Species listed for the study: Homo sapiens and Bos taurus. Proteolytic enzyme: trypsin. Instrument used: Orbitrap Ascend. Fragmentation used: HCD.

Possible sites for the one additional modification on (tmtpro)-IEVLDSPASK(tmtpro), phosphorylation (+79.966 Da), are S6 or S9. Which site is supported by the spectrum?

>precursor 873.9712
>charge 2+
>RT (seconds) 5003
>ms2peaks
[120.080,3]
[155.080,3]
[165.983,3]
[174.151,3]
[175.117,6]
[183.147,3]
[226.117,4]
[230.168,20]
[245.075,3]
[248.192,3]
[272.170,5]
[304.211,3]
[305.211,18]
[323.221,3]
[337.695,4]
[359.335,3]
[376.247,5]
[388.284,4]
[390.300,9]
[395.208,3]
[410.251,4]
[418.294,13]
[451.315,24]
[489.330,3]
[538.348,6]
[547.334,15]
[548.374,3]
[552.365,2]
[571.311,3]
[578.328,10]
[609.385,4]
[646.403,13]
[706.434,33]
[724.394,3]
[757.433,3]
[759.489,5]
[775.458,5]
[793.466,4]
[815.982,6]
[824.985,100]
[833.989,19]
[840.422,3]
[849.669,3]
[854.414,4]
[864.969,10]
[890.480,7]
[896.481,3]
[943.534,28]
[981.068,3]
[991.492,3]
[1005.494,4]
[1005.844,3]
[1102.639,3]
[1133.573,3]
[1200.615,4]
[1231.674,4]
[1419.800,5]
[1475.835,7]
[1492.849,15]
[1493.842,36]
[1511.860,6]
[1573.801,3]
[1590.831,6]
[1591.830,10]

The modification is placed on S6, which gives (tmtpro)-IEVLDS(ph)PASK(tmtpro). A fit to y2 at 538.348, y3 at 609.385 and y4 at 706.434 is obtained with S6 and not with S9.

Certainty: 0.99
Matched peaks: 824.99 (p-H3PO4 2+) | 706.43 (y4) | 943.53 (b6-H3PO4) | 451.32 (y1) | 305.21 (whole tag) | 547.33 (b2) | 418.29 (b1) | 646.40 (b3) | 864.97 (p-H2O 2+) | 390.30 (a1) | 890.48 (y6-H3PO4) | 538.35 (y2) | 759.49 (b4) | 775.46 (y5-H3PO4) | 609.39 (y3) | 1231.67 (y9-H3PO4) | 1200.62 (y8) | 1102.64 (y8-H3PO4)